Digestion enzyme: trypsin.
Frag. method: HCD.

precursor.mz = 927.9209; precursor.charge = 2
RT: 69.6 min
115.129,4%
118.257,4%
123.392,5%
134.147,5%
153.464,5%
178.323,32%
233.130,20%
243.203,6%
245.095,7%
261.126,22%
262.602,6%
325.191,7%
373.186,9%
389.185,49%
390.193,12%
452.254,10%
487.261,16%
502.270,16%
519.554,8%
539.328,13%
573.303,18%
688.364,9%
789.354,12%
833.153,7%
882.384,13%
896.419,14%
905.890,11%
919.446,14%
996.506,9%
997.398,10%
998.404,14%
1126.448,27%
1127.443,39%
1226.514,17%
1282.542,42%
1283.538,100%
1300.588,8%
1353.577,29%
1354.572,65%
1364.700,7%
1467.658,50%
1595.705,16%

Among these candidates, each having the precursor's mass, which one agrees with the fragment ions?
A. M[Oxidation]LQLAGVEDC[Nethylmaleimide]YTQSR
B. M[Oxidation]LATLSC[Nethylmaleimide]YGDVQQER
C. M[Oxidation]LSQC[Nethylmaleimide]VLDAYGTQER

A fits best. Matched b and y ions: 9 for A, 1 for B and 1 for C.

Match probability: 0.99
Identified fragments: 233.130 -> a_2; 261.126 -> b_2; 373.186 -> y_3-NH3; 389.185 -> b_3; 502.270 -> b_4; 573.303 -> b_5; 789.354 -> y_13-NH3²⁺; 882.384 -> y_6; 997.398 -> y_7; 1126.448 -> y_8; 1282.542 -> y_10; 1300.588 -> b_11-CH4SO; 1353.577 -> y_11